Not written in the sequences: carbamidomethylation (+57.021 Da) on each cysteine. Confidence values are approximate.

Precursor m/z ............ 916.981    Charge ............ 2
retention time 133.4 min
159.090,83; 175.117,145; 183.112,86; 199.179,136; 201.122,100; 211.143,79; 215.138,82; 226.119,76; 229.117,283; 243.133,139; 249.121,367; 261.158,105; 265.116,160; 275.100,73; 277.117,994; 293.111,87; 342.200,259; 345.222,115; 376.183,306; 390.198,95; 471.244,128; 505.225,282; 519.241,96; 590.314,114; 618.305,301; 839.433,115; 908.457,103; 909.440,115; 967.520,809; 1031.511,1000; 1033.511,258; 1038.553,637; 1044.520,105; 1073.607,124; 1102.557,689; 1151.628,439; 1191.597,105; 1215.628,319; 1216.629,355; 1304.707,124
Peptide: FEVELIAPIAM(+15.99)EEGLR
Chance of being right: 99%
Molecular formula: C82H133N19O26S; Calculated mass: 1831.9390 Da; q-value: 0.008; Observed mass: 1831.947 Da; Residues whose order the peaks leave open: F1-E2, P8-E13, G14-L15
Labelled peaks: 175.117 (y1), 201.122 (internal-EV-CO), 211.143 (internal-PI), 215.138 (internal-EL-CO), 229.117 (internal-EV), 243.133 (internal-EL), 249.121 (a2), 277.117 (b2), 342.200 (internal-VEL), 345.222 (y3), 376.183 (b3), 471.244 (internal-EVEL), 505.225 (b4), 590.314 (a5), 618.305 (b5), 908.457 (parent-NH3++), 1031.511 (y9), 1038.553 (y10-CH4SO), 1102.557 (y10), 1151.628 (y11-CH4SO), 1215.628 (y11), 1216.629 (y11 isotope)

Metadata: The sample was digested using trypsin. MS/MS acquired on Q Exactive.